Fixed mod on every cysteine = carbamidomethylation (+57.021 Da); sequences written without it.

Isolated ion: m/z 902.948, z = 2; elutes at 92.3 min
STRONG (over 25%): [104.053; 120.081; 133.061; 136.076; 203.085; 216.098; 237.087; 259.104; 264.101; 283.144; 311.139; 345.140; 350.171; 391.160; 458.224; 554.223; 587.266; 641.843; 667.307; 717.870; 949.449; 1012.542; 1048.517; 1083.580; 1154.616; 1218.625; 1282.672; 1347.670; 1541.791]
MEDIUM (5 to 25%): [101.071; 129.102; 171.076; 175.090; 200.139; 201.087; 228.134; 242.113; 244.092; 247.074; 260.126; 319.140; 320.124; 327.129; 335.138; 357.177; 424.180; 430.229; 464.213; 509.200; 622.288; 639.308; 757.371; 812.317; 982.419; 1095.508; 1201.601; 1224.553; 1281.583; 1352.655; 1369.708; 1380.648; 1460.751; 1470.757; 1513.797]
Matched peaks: 133.061 = y1 | 264.101 = y2 | 335.138 = y3 | 949.449 = y9 | 1048.517 = y10 | 1218.625 = y12 | 1347.670 = y13 | 1460.751 = y14 | 216.098 = b3 | 345.140 = b4 | 458.224 = b5 | 587.266 = b6 | 757.371 = b8 | 1012.542 = b10 | 1083.580 = b11 | 1154.616 = b12 | 1282.672 = b13 | 641.843 = b13^2+ | 1369.708 = b14 | 1470.757 = b15 | 1541.791 = b16 | 247.074 = y2-NH3 | 1201.601 = y12-NH3 | 327.129 = b4-H2O | 430.229 = a5 | 1513.797 = a16 | 175.090 = int. AM-CO | 201.087 = int. AE | 203.085 = int. AM | 242.113 = int. STA-H2O | 260.126 = int. STA | 101.071 = Q immonium | 104.053 = M immonium
Interpretation: SGAELEGLVRAAQSTAMN
Match confidence: 99%
Could also be: nothing close
Mods: none | Monoisotopic mass: 1803.8785 Da | Share of listed intensity explained: 61% | Bond coverage: 14 of 17 | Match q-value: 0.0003 | From protein: Vesicle-fusing ATPase (NSF, P46459) | Residues: 437-454 | Taxon: Homo sapiens | Neutral mass: 1803.881 Da | Specificity: one end was not made by the enzyme

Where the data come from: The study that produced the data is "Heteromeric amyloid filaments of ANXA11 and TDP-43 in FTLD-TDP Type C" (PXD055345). Taxon: Homo sapiens. Experimental condition: material: prefrontal cortex, sarkosyl-insoluble filament extract; clinical group: FTLD-TDP type C; extract: sarkosyl-insoluble, chymotrypsin digest; fraction: 1. Digest: chymotrypsin. Setup: Q Exactive Plus, HCD.